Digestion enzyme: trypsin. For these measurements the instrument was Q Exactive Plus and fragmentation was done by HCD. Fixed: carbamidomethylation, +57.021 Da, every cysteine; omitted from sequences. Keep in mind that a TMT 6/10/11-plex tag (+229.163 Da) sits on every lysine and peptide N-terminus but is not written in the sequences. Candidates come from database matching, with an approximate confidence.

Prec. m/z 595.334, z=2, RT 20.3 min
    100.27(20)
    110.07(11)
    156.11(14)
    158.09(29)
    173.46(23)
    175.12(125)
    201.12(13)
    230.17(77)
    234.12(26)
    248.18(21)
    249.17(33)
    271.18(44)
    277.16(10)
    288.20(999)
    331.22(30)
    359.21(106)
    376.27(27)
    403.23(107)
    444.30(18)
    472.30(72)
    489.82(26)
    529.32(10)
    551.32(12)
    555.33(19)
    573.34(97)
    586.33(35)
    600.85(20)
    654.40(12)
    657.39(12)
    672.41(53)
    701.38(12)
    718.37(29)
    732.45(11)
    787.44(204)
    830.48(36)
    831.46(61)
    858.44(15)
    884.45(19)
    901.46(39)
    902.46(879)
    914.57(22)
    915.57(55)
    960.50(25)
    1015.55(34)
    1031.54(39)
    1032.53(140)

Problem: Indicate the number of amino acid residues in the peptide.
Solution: Number of residues: 8.

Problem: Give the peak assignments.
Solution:
- y1, 175.12
- y2, 288.20
- y3, 403.23
- y6, 718.37
- y7, 831.46
- b1, 359.21
- b2, 472.30
- b3, 573.34
- b4, 672.41
- b5, 787.44
- b6, 902.46
- b7, 1015.55
- y1-17, 158.09
- y2-17, 271.18
- b3-18, 555.33
- b4-18, 654.40
- b6-18, 884.45
- a1, 331.22
- a2, 444.30
- p-18^2+, 586.33
- int(TV), 201.12
- cleaved tag, 230.17

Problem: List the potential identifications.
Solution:
1) ELTVDDLR (confidence 0.99)